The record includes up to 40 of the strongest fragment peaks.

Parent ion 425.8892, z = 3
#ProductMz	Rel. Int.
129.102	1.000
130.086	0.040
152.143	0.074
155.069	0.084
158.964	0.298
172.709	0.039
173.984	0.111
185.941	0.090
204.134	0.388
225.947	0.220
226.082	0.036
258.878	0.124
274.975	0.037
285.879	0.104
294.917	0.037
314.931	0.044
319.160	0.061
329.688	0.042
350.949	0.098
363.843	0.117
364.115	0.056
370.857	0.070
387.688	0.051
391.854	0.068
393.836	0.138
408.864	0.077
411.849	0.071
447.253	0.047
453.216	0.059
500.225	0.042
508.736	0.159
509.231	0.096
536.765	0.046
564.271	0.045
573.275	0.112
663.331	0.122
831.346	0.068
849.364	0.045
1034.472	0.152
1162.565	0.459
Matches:
#1 LKENQTDKDGK: confident, 99%
Elemental formula: C52H90N16O21 | Precursor error: -0.7 ppm | Explained intensity: 55% | Backbone bonds with an ion: 7 of 10 | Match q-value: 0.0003 | Order not shown by the fragments: N4-Q5, T6-D7, G10-K11
Ions assigned:
204.134	y2
319.160	y3
447.253	y4
663.331	y6
453.216	y8^2
1034.472	y9
1162.565	y10
536.765	b9^2
129.102	y1-H2O
130.086	y1-NH3
508.736	y9-H2O^2
509.231	y9-NH3^2
573.275	y10-NH3^2

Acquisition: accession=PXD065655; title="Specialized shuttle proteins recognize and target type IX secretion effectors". Sample from Flavobacterium johnsoniae. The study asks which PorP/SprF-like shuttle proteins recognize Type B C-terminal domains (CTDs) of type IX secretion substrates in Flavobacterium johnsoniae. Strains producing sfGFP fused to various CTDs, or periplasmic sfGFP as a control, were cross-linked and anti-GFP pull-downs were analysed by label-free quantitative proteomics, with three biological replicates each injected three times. Cells cross-linked with DSSO, lysed in DDM, anti-GFP agarose pull-down, short SDS-PAGE stacking, in-gel trypsin digest; nanoLC C18 50 cm, Q Exactive Plus, data-dependent top-10 HCD, label-free quantification. Conditions of this sample: strain: CJ1827 (streptomycin-resistant derivative of ATCC 17061); material: cell lysate; medium: Casitone Yeast Extract (CYE); extract: anti-GFP co-immunoprecipitation after DSSO cross-linking. The digesting enzyme was trypsin. Tandem mass spectra were obtained on Q Exactive Plus. Fragment peaks have been charge-reduced to 1+ wherever their charge could be determined.